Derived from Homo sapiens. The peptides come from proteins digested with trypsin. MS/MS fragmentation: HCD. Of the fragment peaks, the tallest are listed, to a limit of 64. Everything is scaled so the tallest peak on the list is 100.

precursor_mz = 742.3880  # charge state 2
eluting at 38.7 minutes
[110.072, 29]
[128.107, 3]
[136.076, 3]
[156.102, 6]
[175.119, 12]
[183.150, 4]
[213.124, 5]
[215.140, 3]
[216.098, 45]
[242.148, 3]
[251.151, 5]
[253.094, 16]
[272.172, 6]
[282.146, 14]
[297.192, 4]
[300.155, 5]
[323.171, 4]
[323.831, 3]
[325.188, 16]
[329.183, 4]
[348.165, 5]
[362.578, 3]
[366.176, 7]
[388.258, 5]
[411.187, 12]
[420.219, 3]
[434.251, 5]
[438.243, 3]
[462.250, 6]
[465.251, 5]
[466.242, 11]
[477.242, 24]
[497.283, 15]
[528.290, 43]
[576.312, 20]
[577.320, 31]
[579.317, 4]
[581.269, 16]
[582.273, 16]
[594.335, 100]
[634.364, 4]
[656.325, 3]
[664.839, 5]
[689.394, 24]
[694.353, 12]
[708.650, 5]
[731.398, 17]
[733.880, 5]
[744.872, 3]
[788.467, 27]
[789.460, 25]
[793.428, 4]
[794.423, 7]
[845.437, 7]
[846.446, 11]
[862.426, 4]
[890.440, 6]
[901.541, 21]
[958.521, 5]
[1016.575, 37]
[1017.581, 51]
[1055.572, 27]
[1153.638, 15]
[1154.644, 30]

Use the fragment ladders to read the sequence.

The neutral mass is 1482.761 Da for the 2+ precursor at m/z 742.3880.

y ions read from the C-terminal end; the starting point is water plus a proton (19.018):
y1 175.119: +156.101 = R
y2 272.172: +97.053 = P
y? 497.283: +225.111 = perhaps P + Q (order unknown)
y? 594.335: +97.052 = P
y? 731.398: +137.063 = H
y? 845.437: +114.039 = N
y? 958.521: +113.084 = L/I
y? 1055.572: +97.051 = P
Whole peptide (MH+) minus the last y ion: 428.20 = residues left unassigned

Take a proton (1.007) as the start and read the b series from the N-terminus:
b1 156.102: +155.095 = L/I with the terminal +42.01
b2 213.124: +57.022 = G
b3 300.155: +87.031 = S
b? 890.440: +590.285 = residues left unassigned

b 300.155 plus y 1055.572 differs from the neutral mass plus two protons by 129.05 = E

Partial sequence: [+42.0106]-LGSEPLNHP[225.111 Da]PR. I and L are not distinguished.

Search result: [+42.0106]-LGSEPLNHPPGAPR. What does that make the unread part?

- PGA: calculated 225.111, observed 225.111
The peptide's calculated mass is 1482.758 Da.

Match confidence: 99%
Peak annotations:
  110.07 imm H
  128.11 a1
  156.10 b1
  175.12 y1
  213.12 b2
  272.17 y2
  282.15 b3-18
  300.16 b3
  323.17 internal-PPGA
  325.19 internal-PLN
  411.19 b4-18
  497.28 y5
  528.29 y10^2
  594.34 y6
  656.33 y13-17^2
  664.84 y13^2
  731.40 y7
  733.88 p-17^2
  845.44 y8
  890.44 b8
  958.52 y9
  1055.57 y10